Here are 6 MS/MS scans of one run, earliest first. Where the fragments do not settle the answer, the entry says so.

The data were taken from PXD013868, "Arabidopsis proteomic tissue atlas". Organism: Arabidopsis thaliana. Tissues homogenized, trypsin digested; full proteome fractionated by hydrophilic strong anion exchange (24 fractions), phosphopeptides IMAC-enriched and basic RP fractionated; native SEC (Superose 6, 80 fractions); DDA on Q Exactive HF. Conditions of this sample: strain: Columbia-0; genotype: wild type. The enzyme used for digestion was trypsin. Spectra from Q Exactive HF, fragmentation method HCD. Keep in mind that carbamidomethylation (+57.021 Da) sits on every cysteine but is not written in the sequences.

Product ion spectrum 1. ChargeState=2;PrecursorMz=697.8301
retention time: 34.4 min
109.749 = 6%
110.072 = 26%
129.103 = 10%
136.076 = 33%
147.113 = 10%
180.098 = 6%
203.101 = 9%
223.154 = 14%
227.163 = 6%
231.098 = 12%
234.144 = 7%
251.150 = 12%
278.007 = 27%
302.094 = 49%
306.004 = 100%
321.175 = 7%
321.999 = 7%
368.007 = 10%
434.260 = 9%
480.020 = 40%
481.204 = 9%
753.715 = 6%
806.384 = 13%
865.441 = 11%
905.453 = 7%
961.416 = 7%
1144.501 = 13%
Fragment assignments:
immonium H	110.072
y1-H2O	129.103
y1	147.113
a2	223.154
y2	234.144
b2	251.150
y3	321.175
y4	434.260
b4	481.204
y10	1144.501
Sequence: HLDDHEVDISSK - 99%
Molecular formula: C58H91N17O23
Explained intensity: 25%
Bond coverage: 6 of 11
Neutral mass: 1393.646 Da
Order not shown by the fragments: H1-L2, H5-D8

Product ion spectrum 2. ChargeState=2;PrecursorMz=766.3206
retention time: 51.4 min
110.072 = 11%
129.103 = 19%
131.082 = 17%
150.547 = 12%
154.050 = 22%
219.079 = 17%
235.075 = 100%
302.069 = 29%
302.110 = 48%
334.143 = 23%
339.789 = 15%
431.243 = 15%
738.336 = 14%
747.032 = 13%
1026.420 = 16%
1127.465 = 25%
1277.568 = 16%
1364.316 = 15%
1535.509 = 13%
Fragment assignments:
immonium H	110.072
y1-H2O	129.103
b2	235.075
b3	334.143
y3	431.243
y8	1026.420
y9	1127.465
Sequence: SM[+15.9949]VATSDYDDFHK - 90%
Molecular formula: C65H94N16O25S
Explained intensity: 47%
Bond coverage: 5 of 12
Neutral mass: 1530.627 Da
Order not shown by the fragments: S1-M2, S6-D10, F11-K13

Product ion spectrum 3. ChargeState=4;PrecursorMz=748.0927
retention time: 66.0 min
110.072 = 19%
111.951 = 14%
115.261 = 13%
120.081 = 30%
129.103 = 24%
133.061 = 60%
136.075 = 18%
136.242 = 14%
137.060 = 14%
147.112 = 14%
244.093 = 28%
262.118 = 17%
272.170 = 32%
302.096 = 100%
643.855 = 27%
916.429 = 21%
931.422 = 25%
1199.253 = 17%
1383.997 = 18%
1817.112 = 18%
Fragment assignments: -
Sequence: no reliable match
Neutral mass: 2988.342 Da

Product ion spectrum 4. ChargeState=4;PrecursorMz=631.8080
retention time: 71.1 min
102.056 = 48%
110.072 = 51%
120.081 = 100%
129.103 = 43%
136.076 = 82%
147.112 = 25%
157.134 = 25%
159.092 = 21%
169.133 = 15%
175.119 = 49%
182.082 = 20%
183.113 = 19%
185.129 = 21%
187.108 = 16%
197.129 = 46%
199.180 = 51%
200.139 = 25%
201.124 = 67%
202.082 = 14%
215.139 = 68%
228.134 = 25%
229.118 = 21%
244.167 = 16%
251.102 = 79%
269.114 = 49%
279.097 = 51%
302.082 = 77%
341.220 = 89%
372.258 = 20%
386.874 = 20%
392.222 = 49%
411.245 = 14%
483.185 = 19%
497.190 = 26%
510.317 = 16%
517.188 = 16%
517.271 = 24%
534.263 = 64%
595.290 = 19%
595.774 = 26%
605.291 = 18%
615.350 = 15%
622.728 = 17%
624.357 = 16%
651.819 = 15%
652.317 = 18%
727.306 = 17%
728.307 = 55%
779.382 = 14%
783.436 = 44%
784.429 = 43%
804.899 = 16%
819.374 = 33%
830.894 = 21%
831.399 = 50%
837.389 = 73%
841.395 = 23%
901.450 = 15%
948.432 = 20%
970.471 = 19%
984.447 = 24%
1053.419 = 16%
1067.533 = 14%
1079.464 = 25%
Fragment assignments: -
Sequence: unassigned
Neutral mass: 2523.203 Da

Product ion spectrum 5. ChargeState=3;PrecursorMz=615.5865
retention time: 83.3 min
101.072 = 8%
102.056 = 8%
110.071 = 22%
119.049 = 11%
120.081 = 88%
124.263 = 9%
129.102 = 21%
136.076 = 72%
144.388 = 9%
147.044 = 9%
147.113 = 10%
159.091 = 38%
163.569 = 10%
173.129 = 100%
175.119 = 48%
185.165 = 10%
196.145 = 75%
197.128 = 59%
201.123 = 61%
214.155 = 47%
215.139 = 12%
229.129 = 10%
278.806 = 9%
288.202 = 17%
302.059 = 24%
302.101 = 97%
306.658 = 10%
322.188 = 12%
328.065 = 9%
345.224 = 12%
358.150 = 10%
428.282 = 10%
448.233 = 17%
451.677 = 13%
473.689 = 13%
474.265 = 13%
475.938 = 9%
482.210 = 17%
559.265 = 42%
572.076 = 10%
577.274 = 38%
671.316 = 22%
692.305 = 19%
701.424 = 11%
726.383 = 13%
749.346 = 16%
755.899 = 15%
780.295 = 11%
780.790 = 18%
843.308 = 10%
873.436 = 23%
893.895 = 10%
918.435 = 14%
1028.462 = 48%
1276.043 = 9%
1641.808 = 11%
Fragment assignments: -
Sequence: unidentified
Neutral mass: 1843.738 Da

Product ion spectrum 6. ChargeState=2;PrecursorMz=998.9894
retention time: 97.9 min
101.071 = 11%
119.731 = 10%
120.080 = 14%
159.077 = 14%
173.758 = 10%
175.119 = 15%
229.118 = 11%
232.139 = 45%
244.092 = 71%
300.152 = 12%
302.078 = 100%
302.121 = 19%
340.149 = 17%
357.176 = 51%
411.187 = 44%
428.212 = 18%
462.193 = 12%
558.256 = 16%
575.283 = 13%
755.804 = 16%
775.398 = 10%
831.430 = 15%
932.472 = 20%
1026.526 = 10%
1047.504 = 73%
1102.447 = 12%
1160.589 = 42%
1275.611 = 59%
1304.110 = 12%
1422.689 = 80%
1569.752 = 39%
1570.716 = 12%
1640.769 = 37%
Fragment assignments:
a1	101.071
immonium F	120.080
internal TG	159.077
y1	175.119
internal DI	229.118
y2	232.139
b2	244.092
internal DIA	300.152
b3-NH3	340.149
b3	357.176
b4-NH3	411.187
b4	428.212
b5-NH3	558.256
b5	575.283
y8	831.430
y9	932.472
y10	1047.504
y11	1160.589
y12	1275.611
y13	1422.689
y14	1569.752
y15	1640.769
Sequence: QDIAFFDIDTNTGEVVGR - 90%
Molecular formula: C87H133N23O31
Explained intensity: 76%
Bond coverage: 11 of 17
Neutral mass: 1995.964 Da
Order not shown by the fragments: Q1-D2, N11-V16